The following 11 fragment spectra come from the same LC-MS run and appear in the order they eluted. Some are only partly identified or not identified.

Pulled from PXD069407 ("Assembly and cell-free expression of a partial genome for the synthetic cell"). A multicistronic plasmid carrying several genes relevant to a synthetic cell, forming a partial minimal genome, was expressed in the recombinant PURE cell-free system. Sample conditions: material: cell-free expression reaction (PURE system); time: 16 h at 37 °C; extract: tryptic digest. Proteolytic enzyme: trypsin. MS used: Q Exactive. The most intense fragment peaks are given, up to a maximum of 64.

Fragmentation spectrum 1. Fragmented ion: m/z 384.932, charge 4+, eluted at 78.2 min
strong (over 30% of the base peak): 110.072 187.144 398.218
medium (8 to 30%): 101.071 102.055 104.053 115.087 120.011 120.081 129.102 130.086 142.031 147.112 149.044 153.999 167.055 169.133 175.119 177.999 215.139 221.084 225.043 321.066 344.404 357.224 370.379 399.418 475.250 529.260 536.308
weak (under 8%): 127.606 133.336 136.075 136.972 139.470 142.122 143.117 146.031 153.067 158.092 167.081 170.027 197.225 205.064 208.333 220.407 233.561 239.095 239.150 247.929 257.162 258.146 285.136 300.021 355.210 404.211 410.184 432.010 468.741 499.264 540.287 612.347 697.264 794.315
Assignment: TIFHLMPC[Cysteinyl]AEQK - 90%
PTMs: cysteinylation on C8 | Chemical formula: C66H105N17O19S3 | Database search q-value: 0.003 | Order not fixed by the main ion series: T1-I2, F3-H4, E10-Q11
Peak labels:
* 101.071 = imm. Q
* 102.055 = imm. E
* 104.053 = imm. M
* 110.072 = imm. H
* 120.081 = imm. F
* 129.102 = y1-H2O
* 130.086 = y1-NH3
* 147.112 = y1
* 187.144 = a2
* 215.139 = b2
* 257.162 = y2-H2O
* 258.146 = y2-NH3
* 398.218 = internal IFH
* 404.211 = y3
* 475.250 = y4
* 499.264 = b4
* 529.260 = internal FHLM
* 612.347 = b5
* 697.264 = y5
* 794.315 = y6

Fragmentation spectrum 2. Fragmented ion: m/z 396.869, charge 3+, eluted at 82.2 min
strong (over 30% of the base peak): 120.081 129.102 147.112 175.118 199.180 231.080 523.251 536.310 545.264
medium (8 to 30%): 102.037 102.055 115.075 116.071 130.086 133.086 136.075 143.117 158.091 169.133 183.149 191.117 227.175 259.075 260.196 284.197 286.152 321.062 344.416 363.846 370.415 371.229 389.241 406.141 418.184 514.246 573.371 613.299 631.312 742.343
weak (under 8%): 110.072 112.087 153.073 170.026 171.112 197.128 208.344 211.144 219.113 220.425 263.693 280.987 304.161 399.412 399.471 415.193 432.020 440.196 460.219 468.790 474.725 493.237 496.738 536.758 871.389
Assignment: VPLPPLTEER with a calcium ion in place of two protons (+37.947 Da); the site is not settled - 90%
Peak labels:
* 102.055 = imm. E
* 112.087 = imm. R-NH3
* 158.091 = y1-NH3
* 169.133 = a2
* 175.118 = y1
* 197.128 = b2
* 286.152 = y2-H2O
* 304.161 = y2
* 363.846 = y9(3+)
* 440.196 = y7(2+)
* 496.738 = y8(2+)
* 545.264 = y9(2+)

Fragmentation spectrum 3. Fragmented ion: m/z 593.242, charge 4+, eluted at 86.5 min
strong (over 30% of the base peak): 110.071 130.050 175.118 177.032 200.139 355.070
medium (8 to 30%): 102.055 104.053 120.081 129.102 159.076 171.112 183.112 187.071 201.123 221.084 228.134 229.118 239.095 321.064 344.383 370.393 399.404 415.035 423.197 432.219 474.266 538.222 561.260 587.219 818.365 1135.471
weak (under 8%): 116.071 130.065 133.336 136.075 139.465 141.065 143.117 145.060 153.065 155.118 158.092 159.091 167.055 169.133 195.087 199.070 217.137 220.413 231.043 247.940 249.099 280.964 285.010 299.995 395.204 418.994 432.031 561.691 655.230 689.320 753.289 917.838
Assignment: IGEVHDGAATMDWMEQEQER, carrying a calcium ion in place of two protons (+37.947 Da) at an undetermined site - 40%; alternatively something unlisted - 60%
Peak labels:
* 102.055 = imm. E
* 104.053 = imm. M
* 110.071 = imm. H
* 143.117 = a2
* 158.092 = y1-NH3
* 159.091 = imm. W
* 171.112 = b2
* 175.118 = y1
* 423.197 = internal GEVH
* 432.219 = y3
* 561.260 = y4
* 689.320 = y5
* 818.365 = y6
* 917.838 = y15(2+)
* 1135.471 = y8

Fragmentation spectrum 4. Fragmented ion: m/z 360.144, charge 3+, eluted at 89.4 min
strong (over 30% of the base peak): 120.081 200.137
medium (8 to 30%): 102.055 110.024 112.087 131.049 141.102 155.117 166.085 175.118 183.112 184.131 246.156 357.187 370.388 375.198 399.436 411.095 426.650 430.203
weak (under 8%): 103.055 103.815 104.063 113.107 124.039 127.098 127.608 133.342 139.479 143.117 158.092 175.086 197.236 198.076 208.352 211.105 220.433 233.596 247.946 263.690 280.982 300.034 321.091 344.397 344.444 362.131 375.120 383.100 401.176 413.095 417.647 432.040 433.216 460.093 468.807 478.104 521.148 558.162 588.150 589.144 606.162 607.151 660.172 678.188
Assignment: unidentified

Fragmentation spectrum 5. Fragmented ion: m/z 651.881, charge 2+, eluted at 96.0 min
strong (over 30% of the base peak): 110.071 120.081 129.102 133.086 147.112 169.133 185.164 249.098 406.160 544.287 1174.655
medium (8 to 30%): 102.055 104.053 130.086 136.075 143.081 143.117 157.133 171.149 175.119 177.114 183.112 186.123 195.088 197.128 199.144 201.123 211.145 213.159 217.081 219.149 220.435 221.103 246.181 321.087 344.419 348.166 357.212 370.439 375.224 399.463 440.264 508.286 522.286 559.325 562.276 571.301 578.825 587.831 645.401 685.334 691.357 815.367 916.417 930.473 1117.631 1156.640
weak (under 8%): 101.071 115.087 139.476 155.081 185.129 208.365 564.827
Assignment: KGPFIDLHLLK plus a sodium ion in place of a proton (+21.982 Da), site not determined - 90%
Peak labels:
* 110.071 = imm. H
* 120.081 = imm. F
* 129.102 = y1-H2O
* 130.086 = y1-NH3
* 147.112 = y1
* 186.123 = b2
* 522.286 = b9(2+)
* 559.325 = y9(2+)
* 578.825 = b10(2+)
* 587.831 = y10(2+)
* 930.473 = b8
* 1117.631 = y9
* 1156.640 = b10
* 1174.655 = y10

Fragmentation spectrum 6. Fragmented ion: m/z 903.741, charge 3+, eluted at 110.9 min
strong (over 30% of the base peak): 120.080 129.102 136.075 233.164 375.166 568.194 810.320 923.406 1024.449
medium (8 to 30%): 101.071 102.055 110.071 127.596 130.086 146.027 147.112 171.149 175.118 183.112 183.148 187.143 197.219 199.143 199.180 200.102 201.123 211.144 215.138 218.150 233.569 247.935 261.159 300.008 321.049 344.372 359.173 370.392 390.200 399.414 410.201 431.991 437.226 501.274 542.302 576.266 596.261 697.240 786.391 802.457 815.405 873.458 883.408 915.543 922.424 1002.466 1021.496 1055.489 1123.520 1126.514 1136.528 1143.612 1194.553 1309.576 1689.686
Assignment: FIEADFAQVDYTDAVTILENC[Cysteinyl]GR - 85%; alternatively something unlisted - 15%
PTMs: cysteinylation on C21 | Chemical formula: C117H177N29O41S2 | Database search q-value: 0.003 | Order not fixed by the main ion series: F1-I2, A4-D5, F6-Q8, Y11-T12, N20-G22
Peak labels:
* 101.071 = imm. Q
* 102.055 = imm. E
* 120.080 = imm. F
* 136.075 = imm. Y
* 175.118 = y1
* 183.112 = internal VT-H2O
* 187.143 = internal TI-CO
* 200.102 = internal AQ
* 201.123 = internal VT
* 215.138 = internal TI
* 233.164 = a2
* 261.159 = b2
* 390.200 = b3
* 568.194 = y4
* 576.266 = b5
* 697.240 = y5
* 810.320 = y6
* 922.424 = b8
* 923.406 = y7
* 1021.496 = b9
* 1024.449 = y8
* 1123.520 = y9
* 1136.528 = b10
* 1194.553 = y10
* 1309.576 = y11

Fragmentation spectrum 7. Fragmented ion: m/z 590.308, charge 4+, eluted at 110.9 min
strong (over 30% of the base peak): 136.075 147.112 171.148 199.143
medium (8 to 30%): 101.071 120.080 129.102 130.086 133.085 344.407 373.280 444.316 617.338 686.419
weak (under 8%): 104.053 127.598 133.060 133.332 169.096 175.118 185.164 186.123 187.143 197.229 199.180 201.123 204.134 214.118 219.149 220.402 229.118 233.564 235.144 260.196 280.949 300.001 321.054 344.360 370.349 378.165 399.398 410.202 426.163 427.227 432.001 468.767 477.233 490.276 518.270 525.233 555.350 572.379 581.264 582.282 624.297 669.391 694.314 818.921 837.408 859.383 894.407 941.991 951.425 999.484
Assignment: VVYDFVNVIQGDATLNQALIK with a potassium ion in place of a proton (+37.956 Da) (unlocalised) - 90%
Peak labels:
* 101.071 = imm. Q
* 120.080 = imm. F
* 129.102 = y1-H2O
* 130.086 = y1-NH3
* 136.075 = imm. Y
* 147.112 = y1
* 171.148 = a2
* 186.123 = internal VN-CO
* 187.143 = y3(2+)
* 199.143 = b2
* 214.118 = internal VN
* 260.196 = y2
* 373.280 = y3
* 378.165 = internal VYD
* 426.163 = internal YDF
* 427.227 = internal LNQA
* 444.316 = y4
* 477.233 = b4
* 525.233 = internal VYDF
* 555.350 = y5-NH3
* 572.379 = y5
* 624.297 = b5
* 669.391 = y6-NH3
* 686.419 = y6
* 837.408 = b7

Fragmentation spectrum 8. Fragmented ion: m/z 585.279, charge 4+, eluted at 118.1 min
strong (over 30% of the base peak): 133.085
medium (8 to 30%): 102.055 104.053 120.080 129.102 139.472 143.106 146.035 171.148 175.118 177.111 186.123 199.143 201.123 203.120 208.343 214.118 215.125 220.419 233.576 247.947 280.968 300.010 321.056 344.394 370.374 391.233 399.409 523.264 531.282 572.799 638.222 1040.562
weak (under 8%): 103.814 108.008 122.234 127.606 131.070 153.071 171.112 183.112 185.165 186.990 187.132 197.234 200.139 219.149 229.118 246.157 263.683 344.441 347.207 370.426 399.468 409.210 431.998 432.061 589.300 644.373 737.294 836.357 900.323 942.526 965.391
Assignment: VVNVGDVVEVMVLDIDEERR + an iron(III) ion in place of three protons (+52.911 Da) (site open) - 40%; alternatively something unlisted - 60%
Peak labels:
* 102.055 = imm. E
* 104.053 = imm. M
* 171.148 = a2
* 175.118 = y1
* 199.143 = b2
* 409.210 = y6(2+)
* 523.264 = y8(2+)
* 572.799 = y9(2+)
* 589.300 = y4

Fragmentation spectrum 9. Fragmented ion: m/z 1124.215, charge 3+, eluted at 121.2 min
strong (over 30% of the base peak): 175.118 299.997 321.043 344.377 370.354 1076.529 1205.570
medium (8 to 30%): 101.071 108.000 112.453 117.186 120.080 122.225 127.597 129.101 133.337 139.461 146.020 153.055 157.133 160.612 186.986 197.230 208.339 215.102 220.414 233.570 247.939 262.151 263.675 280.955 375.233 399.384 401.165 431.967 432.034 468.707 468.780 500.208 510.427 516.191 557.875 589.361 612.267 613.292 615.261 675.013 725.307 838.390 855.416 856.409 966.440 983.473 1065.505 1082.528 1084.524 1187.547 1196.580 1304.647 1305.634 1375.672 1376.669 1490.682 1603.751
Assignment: NAQGELEIQVGDEVDVALDAVED[Dehydrated]GFGETLLSR - 30%; alternatively something unlisted - 70%
Peak labels:
* 101.071 = imm. Q
* 120.080 = imm. F
* 175.118 = y1
* 262.151 = y2
* 375.233 = y3
* 401.165 = internal VGDE
* 500.208 = b5
* 589.361 = y5
* 613.292 = b6
* 725.307 = b7-NH3
* 838.390 = b8-NH3
* 855.416 = b8
* 966.440 = b9-NH3
* 983.473 = b9
* 1065.505 = b10-NH3
* 1076.529 = y10
* 1082.528 = b10
* 1187.547 = y11-H2O
* 1205.570 = y11
* 1304.647 = y12
* 1375.672 = y13
* 1376.669 = y13+i

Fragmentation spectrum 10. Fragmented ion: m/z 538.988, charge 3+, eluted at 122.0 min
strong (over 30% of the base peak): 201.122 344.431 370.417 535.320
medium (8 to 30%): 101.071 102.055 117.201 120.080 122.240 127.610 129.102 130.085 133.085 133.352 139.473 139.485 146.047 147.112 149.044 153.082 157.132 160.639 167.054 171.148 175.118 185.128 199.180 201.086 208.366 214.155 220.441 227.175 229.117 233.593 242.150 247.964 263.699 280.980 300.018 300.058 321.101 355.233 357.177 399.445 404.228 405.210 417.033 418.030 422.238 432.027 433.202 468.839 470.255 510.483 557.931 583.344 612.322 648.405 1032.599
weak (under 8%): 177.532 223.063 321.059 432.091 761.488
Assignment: DIQIIAEALLIQFK - 99%
PTMs: none | Chemical formula: C76H127N17O21 | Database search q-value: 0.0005 | Peptide ends: one end was not made by the enzyme | Order not fixed by the main ion series: D1-I2, A6-A8, Q12-F13
Peak labels:
* 101.071 = imm. Q
* 102.055 = imm. E
* 120.080 = imm. F
* 129.102 = y1-H2O
* 130.085 = y1-NH3
* 147.112 = y1
* 201.122 = a2
* 229.117 = b2
* 355.233 = internal IQI
* 357.177 = b3
* 404.228 = y3-H2O
* 405.210 = y3-NH3
* 422.238 = y3
* 470.255 = b4
* 535.320 = y4
* 583.344 = b5
* 648.405 = y5
* 761.488 = y6
* 1032.599 = y9

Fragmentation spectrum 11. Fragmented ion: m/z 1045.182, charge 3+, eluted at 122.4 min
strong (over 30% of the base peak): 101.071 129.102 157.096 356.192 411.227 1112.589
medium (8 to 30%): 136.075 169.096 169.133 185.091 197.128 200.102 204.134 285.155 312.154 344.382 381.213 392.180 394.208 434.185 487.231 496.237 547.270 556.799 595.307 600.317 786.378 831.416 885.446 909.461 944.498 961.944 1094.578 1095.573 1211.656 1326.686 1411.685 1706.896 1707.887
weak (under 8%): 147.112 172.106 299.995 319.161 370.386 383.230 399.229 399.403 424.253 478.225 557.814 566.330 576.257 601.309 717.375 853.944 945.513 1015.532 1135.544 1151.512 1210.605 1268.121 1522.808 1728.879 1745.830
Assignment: GVQAMLDAVIDYLPSPVDVPAINGILDDGK with a calcium ion in place of two protons (+37.947 Da); the site is not settled - 90%
Peak labels:
* 101.071 = imm. Q
* 129.102 = a2
* 136.075 = imm. Y
* 147.112 = y1
* 157.096 = b2
* 169.096 = internal PA
* 169.133 = internal PV-CO
* 172.106 = internal QA-CO
* 185.091 = internal PS
* 197.128 = internal PV
* 200.102 = internal QA
* 204.134 = y2
* 285.155 = b3
* 312.154 = internal PVD
* 319.161 = y3
* 356.192 = b4
* 381.213 = internal PSPV
* 434.185 = y4
* 487.231 = b5
* 496.237 = internal PSPVD
* 547.270 = y5
* 556.799 = y11(2+)
* 566.330 = internal PAINGI
* 595.307 = internal PSPVDV
* 600.317 = b6
* 717.375 = y7
* 786.378 = b8
* 831.416 = y8
* 853.944 = y17(2+)
* 885.446 = b9
* 944.498 = y9
* 1015.532 = y10
* 1094.578 = y11-H2O
* 1095.573 = y11-NH3
* 1112.589 = y11
* 1151.512 = b11
* 1211.656 = y12
* 1326.686 = y13
* 1522.808 = y15
* 1706.896 = y17
* 1707.887 = y17+i